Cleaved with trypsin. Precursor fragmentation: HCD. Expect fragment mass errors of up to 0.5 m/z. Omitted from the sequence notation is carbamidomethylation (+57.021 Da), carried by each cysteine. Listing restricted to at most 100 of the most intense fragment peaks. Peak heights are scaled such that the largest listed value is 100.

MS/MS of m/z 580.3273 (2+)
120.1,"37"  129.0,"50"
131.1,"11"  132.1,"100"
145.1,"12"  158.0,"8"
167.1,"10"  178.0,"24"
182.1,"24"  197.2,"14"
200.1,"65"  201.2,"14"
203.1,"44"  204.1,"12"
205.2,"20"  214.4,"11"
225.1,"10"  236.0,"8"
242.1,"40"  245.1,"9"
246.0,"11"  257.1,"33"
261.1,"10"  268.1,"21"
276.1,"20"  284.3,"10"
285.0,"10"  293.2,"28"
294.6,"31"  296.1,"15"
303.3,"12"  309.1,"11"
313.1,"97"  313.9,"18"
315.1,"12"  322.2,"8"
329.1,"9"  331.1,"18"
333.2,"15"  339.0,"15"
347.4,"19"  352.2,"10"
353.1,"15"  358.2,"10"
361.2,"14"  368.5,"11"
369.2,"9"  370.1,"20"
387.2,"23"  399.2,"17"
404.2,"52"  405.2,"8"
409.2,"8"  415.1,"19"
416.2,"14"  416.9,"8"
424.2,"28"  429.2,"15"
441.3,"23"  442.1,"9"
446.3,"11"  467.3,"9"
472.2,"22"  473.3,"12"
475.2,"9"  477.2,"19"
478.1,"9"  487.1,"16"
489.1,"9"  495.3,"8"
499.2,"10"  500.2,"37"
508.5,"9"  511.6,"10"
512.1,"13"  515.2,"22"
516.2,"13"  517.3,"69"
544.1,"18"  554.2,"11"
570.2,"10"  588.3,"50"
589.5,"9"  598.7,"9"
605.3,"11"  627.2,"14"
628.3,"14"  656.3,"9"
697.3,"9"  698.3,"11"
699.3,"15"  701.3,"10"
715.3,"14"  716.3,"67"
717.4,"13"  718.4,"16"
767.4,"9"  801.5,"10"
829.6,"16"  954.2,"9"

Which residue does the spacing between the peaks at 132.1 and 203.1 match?
Observed difference: 71.0. Matching residue: alanine (A). Residue mass: 71.0.

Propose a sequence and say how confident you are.
* FGAQLAQIQAL (99%)

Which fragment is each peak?
  132.1 y1
  313.1 y3-18
  517.3 b5
  716.3 b7
  404.2 b4
  588.3 b6
  203.1 y2
  500.2 b5-17
  387.2 b4-17
  205.2 b2
  276.1 b3
  331.1 y3
  699.3 b7-17
  717.4 b7 13C
  570.2 b6-18
  405.2 b4 13C